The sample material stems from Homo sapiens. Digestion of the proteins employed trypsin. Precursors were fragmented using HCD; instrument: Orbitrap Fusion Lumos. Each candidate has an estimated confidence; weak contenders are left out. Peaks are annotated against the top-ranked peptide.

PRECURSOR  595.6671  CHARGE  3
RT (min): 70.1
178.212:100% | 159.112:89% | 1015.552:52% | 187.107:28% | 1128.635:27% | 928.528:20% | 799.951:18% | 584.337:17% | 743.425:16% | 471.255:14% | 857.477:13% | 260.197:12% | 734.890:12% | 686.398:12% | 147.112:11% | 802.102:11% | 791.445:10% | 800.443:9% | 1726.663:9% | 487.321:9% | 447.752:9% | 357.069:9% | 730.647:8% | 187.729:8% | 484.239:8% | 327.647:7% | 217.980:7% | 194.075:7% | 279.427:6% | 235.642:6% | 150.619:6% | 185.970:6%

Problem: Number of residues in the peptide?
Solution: Peptide length = 15 residues.

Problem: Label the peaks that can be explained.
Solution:
m/z 147.112: y1
m/z 260.197: y2
m/z 487.321: y4
m/z 1015.552: y9
m/z 1128.635: y10
m/z 799.951: y13 2+
m/z 187.107: b2
m/z 857.477: b7
m/z 734.890: y12-NH3 2+
m/z 159.112: a2
m/z 471.255: LDK(gg) internal
m/z 584.337: LDK(gg)L internal

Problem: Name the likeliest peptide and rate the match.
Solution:
  SVLDK(gg)LSANQQNILK | 99%